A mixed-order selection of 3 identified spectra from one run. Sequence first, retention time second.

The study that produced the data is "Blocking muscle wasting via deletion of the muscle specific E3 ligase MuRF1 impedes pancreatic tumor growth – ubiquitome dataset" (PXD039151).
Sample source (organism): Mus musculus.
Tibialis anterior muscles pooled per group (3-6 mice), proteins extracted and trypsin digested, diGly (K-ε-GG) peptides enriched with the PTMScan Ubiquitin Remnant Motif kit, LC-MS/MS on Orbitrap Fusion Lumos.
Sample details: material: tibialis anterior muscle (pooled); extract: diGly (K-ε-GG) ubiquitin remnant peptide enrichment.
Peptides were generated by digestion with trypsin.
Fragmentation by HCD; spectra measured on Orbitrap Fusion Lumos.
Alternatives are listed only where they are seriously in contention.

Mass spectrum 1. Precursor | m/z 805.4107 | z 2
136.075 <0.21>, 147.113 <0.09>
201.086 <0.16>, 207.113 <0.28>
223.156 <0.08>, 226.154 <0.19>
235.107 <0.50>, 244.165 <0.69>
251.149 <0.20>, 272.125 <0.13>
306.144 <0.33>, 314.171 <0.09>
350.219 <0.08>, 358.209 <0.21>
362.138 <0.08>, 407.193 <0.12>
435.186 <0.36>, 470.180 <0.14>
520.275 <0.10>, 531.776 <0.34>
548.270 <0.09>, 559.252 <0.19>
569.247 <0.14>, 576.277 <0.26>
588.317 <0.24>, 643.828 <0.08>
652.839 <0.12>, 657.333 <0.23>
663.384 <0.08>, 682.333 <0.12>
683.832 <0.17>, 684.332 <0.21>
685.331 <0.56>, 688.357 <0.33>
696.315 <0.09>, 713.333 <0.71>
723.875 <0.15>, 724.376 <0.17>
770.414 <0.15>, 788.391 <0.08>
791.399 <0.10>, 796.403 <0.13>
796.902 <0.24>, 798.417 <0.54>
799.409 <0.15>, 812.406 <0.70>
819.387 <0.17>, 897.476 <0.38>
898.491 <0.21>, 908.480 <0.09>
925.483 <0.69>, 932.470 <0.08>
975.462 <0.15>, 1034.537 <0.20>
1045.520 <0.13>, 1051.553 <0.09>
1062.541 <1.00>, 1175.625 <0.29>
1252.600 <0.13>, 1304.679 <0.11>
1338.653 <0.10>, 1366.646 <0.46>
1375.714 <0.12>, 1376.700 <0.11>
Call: YAAELHLVHW(+31.99)NPK, highly likely, 90%
Matched peaks:
136.075 <0.21> [immonium Y], 147.113 <0.09> [y1]
201.086 <0.16> [int(AE)], 207.113 <0.28> [a2]
223.156 <0.08> [int(LH-CO)], 226.154 <0.19> [y2-H2O]
235.107 <0.50> [b2], 244.165 <0.69> [y2]
251.149 <0.20> [int(LH)], 272.125 <0.13> [int(AAE)]
306.144 <0.33> [b3], 314.171 <0.09> [int(AEL)]
350.219 <0.08> [int(HLV)], 358.209 <0.21> [y3]
362.138 <0.08> [?], 407.193 <0.12> [a4]
435.186 <0.36> [b4], 470.180 <0.14> [int(HW(+31.99)N)]
520.275 <0.10> [a5], 531.776 <0.34> [y8(2+)]
548.270 <0.09> [b5], 559.252 <0.19> [y4-NH3]
569.247 <0.14> [int(VHW(+31.99)N)], 576.277 <0.26> [y4]
588.317 <0.24> [y9(2+)], 643.828 <0.08> [y10-H2O(2+)]
652.839 <0.12> [y10(2+)], 657.333 <0.23> [a6]
663.384 <0.08> [?], 682.333 <0.12> [?]
683.832 <0.17> [b11(2+)], 684.332 <0.21> [b11(2+) isotope]
685.331 <0.56> [b6], 688.357 <0.33> [y11(2+)]
696.315 <0.09> [y5-NH3], 713.333 <0.71> [y5]
723.875 <0.15> [y12(2+)], 724.376 <0.17> [y12(2+) isotope]
770.414 <0.15> [a7], 788.391 <0.08> [?]
791.399 <0.10> [?], 796.403 <0.13> [prec-H2O(2+)]
796.902 <0.24> [prec-NH3(2+)], 798.417 <0.54> [b7]
799.409 <0.15> [?], 812.406 <0.70> [y6]
819.387 <0.17> [?], 897.476 <0.38> [b8]
898.491 <0.21> [?], 908.480 <0.09> [?]
925.483 <0.69> [y7], 932.470 <0.08> [?]
975.462 <0.15> [?], 1034.537 <0.20> [b9]
1045.520 <0.13> [y8-NH3], 1051.553 <0.09> [?]
1062.541 <1.00> [y8], 1175.625 <0.29> [y9]
1252.600 <0.13> [b10], 1304.679 <0.11> [y10]
1338.653 <0.10> [a11], 1366.646 <0.46> [b11]
1375.714 <0.12> [y11], 1376.700 <0.11> [?]
RT: 48.1 min

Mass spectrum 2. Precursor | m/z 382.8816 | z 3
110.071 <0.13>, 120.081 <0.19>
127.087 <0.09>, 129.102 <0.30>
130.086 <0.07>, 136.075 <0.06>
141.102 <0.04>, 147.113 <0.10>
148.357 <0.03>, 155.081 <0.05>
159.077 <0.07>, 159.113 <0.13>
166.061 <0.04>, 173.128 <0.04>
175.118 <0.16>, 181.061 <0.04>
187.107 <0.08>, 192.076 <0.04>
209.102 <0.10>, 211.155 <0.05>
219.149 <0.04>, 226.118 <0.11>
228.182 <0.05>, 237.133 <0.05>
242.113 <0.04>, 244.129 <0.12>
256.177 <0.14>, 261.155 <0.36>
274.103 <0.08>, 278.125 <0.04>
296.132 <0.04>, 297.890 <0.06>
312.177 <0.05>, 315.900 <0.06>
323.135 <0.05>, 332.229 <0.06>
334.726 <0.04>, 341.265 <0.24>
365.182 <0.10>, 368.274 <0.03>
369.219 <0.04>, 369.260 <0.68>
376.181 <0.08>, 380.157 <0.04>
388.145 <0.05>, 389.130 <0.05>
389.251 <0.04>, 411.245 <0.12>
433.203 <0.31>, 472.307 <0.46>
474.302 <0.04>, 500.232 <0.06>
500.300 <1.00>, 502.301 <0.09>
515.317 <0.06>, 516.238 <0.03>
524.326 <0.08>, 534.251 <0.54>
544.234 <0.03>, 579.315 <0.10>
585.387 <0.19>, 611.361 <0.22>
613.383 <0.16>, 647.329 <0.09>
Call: RVIMITGDNK, almost certain, 99%
Matched peaks:
110.071 <0.13> [?], 120.081 <0.19> [b2-NH3(2+)]
127.087 <0.09> [?], 129.102 <0.30> [y1-H2O]
130.086 <0.07> [y1-NH3], 136.075 <0.06> [?]
141.102 <0.04> [?], 147.113 <0.10> [y1]
148.357 <0.03> [?], 155.081 <0.05> [?]
159.077 <0.07> [int(TG)], 159.113 <0.13> [?]
166.061 <0.04> [?], 173.128 <0.04> [?]
175.118 <0.16> [?], 181.061 <0.04> [?]
187.107 <0.08> [?], 192.076 <0.04> [?]
209.102 <0.10> [?], 211.155 <0.05> [?]
219.149 <0.04> [?], 226.118 <0.11> [?]
228.182 <0.05> [a2], 237.133 <0.05> [?]
242.113 <0.04> [?], 244.129 <0.12> [y2-NH3]
256.177 <0.14> [b2], 261.155 <0.36> [y2]
274.103 <0.08> [int(TGD)], 278.125 <0.04> [?]
296.132 <0.04> [?], 297.890 <0.06> [?]
312.177 <0.05> [?], 315.900 <0.06> [?]
323.135 <0.05> [?], 332.229 <0.06> [?]
334.726 <0.04> [?], 341.265 <0.24> [a3]
365.182 <0.10> [?], 368.274 <0.03> [?]
369.219 <0.04> [?], 369.260 <0.68> [b3]
376.181 <0.08> [y3], 380.157 <0.04> [?]
388.145 <0.05> [int(TGDN)], 389.130 <0.05> [?]
389.251 <0.04> [?], 411.245 <0.12> [?]
433.203 <0.31> [y4], 472.307 <0.46> [a4]
474.302 <0.04> [?], 500.232 <0.06> [?]
500.300 <1.00> [b4], 502.301 <0.09> [?]
515.317 <0.06> [?], 516.238 <0.03> [y5-H2O]
524.326 <0.08> [?], 534.251 <0.54> [y5]
544.234 <0.03> [?], 579.315 <0.10> [?]
585.387 <0.19> [a5], 611.361 <0.22> [?]
613.383 <0.16> [b5], 647.329 <0.09> [y6]
RT: 36.3 min

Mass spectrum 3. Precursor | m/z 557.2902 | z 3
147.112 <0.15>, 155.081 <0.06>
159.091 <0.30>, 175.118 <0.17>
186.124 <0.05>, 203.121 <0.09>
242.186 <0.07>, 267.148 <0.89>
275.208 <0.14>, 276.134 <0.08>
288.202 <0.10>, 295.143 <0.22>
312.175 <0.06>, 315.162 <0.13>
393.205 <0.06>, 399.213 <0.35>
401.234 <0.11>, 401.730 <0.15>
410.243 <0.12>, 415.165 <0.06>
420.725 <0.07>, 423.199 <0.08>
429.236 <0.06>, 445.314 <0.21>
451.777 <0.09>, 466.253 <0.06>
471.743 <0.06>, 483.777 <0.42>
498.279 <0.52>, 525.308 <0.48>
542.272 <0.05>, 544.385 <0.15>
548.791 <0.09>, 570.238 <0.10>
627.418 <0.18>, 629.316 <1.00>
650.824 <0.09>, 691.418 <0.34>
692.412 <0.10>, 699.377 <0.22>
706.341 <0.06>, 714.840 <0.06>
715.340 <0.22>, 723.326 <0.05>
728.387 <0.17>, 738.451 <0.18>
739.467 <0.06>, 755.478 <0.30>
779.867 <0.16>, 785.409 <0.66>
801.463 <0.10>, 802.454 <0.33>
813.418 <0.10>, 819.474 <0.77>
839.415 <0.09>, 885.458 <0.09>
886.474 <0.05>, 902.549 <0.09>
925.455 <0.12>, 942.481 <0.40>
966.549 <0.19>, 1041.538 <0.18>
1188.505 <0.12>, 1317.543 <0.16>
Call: KLAQSNGWGVMVSHR, almost certain, 99%
Matched peaks:
147.112 <0.15> [?], 155.081 <0.06> [?]
159.091 <0.30> [immonium W], 175.118 <0.17> [y1]
186.124 <0.05> [?], 203.121 <0.09> [?]
242.186 <0.07> [b2], 267.148 <0.89> [?]
275.208 <0.14> [?], 276.134 <0.08> [?]
288.202 <0.10> [?], 295.143 <0.22> [?]
312.175 <0.06> [y2], 315.162 <0.13> [y5(2+)]
393.205 <0.06> [y7(2+)], 399.213 <0.35> [y3]
401.234 <0.11> [?], 401.730 <0.15> [?]
410.243 <0.12> [?], 415.165 <0.06> [?]
420.725 <0.07> [?], 423.199 <0.08> [?]
429.236 <0.06> [?], 445.314 <0.21> [?]
451.777 <0.09> [?], 466.253 <0.06> [?]
471.743 <0.06> [b9(2+)], 483.777 <0.42> [?]
498.279 <0.52> [y4], 525.308 <0.48> [?]
542.272 <0.05> [?], 544.385 <0.15> [?]
548.791 <0.09> [?], 570.238 <0.10> [?]
627.418 <0.18> [?], 629.316 <1.00> [y5]
650.824 <0.09> [?], 691.418 <0.34> [?]
692.412 <0.10> [?], 699.377 <0.22> [b7]
706.341 <0.06> [?], 714.840 <0.06> [y13(2+)]
715.340 <0.22> [?], 723.326 <0.05> [?]
728.387 <0.17> [y6], 738.451 <0.18> [?]
739.467 <0.06> [?], 755.478 <0.30> [?]
779.867 <0.16> [?], 785.409 <0.66> [y7]
801.463 <0.10> [?], 802.454 <0.33> [?]
813.418 <0.10> [?], 819.474 <0.77> [?]
839.415 <0.09> [?], 885.458 <0.09> [b8]
886.474 <0.05> [?], 902.549 <0.09> [?]
925.455 <0.12> [b9-NH3], 942.481 <0.40> [b9]
966.549 <0.19> [?], 1041.538 <0.18> [b10]
1188.505 <0.12> [?], 1317.543 <0.16> [?]
RT: 43.1 min